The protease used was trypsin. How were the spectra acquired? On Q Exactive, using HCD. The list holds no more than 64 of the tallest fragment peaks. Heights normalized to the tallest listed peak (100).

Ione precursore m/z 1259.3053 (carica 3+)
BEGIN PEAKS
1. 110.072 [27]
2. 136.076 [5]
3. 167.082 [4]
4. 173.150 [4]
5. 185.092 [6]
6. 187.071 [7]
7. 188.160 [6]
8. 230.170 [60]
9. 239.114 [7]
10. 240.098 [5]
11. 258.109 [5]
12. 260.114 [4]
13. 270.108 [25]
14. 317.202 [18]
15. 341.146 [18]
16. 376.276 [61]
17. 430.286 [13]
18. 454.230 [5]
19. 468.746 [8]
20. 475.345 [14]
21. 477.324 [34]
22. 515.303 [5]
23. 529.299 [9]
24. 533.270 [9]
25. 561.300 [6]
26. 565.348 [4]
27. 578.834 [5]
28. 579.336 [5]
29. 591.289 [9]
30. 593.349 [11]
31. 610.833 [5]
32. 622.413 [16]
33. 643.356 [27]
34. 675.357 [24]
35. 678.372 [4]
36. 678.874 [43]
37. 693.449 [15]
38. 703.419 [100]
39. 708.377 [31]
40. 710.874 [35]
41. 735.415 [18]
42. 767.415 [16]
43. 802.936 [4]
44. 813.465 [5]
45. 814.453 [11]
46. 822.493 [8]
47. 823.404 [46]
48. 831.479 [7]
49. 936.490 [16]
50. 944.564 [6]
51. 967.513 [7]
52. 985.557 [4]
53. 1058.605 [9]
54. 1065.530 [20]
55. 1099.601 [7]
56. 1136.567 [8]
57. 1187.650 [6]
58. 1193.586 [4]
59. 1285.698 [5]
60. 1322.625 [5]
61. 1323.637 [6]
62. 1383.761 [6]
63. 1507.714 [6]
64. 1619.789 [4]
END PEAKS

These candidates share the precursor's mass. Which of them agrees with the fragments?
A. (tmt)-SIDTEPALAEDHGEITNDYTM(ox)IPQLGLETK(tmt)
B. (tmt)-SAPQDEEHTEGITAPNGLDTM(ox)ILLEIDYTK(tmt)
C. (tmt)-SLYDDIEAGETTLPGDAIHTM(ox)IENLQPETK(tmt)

C: (tmt)-SLYDDIEAGETTLPGDAIHTM(ox)IENLQPETK(tmt).

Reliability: 98%
Fragment assignments: 110.072 immonium H; 136.076 immonium Y; 187.071 internal-GE; 230.170 tag ion; 239.114 internal-HT; 240.098 internal-EAG-H2O; 258.109 internal-EAG; 270.108 internal-PGD; 317.202 b1; 341.146 internal-PGDA; 376.276 y1; 430.286 b2; 454.230 internal-PGDAI; 477.324 y2; 591.289 internal-PGDAIH; 593.349 b3; 703.419 y4; 708.377 b4; 813.465 y5-H2O; 814.453 y5-NH3; 823.404 b5; 831.479 y5; 936.490 b6; 944.564 y6; 1058.605 y7; 1065.530 b7; 1136.567 b8; 1187.650 y8; 1193.586 b9; 1322.625 b10; 1323.637 b10 isotope; 1383.761 y10-CH4SO; 1619.789 b13-H2O